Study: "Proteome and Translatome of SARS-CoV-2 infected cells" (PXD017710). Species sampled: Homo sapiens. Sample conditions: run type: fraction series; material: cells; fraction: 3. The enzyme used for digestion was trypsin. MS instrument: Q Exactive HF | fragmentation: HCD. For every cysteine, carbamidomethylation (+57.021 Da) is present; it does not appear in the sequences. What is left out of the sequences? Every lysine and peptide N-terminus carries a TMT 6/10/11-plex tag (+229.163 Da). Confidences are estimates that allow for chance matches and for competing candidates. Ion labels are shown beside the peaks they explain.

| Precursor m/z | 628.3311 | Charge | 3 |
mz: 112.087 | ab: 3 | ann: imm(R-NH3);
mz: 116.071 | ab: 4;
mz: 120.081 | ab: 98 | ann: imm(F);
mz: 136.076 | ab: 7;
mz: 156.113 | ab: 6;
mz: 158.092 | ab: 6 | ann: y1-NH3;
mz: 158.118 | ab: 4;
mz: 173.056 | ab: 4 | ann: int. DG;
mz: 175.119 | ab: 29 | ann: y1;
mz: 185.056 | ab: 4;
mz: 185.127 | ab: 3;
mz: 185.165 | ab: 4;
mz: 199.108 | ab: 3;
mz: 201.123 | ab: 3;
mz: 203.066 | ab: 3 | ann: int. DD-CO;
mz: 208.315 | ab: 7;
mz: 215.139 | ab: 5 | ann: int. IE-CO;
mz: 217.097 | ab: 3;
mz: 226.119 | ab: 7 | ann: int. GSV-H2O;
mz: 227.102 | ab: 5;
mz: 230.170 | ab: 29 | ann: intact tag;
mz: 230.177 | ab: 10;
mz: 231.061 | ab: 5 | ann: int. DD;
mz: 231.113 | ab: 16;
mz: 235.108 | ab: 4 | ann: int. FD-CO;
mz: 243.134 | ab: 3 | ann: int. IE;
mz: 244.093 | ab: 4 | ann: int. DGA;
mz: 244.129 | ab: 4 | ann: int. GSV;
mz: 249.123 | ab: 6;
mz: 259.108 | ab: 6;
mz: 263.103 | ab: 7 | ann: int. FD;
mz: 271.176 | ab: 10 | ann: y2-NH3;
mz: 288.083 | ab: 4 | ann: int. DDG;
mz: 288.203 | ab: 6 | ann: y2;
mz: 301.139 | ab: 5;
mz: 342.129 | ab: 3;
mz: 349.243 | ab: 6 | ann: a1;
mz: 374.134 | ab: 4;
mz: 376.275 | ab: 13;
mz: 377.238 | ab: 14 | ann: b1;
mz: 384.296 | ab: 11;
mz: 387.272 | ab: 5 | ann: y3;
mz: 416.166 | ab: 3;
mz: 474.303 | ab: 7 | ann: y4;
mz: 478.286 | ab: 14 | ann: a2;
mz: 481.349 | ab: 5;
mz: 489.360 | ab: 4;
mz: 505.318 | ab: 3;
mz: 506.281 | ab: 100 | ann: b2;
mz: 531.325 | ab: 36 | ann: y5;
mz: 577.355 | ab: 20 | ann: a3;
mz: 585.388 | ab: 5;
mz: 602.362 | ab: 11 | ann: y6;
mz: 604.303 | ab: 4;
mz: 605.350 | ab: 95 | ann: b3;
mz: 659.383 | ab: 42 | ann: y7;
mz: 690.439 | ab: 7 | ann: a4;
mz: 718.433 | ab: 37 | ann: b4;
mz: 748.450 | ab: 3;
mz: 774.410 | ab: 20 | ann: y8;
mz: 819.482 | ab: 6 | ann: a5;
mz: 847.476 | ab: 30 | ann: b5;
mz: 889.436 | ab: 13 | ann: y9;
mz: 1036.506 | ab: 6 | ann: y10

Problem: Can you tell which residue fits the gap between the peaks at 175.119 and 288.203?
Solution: The gap amounts to 113.084; the matching residue is leucine or isoleucine (L/I) at residue mass 113.084.

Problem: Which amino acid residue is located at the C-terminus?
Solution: Arginine [R].

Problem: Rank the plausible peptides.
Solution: FEVIEFDDGAGSVLR 99%

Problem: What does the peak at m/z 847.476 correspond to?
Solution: It is b5 at m/z 847.476: the first 5 residues (FEVIE), charge 1+.

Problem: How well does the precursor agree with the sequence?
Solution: Theory gives m/z 628.3298; the error is then +2.1 ppm.

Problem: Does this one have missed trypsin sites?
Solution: None present.

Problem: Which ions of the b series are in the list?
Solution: b1, b2, b3, b4 and b5.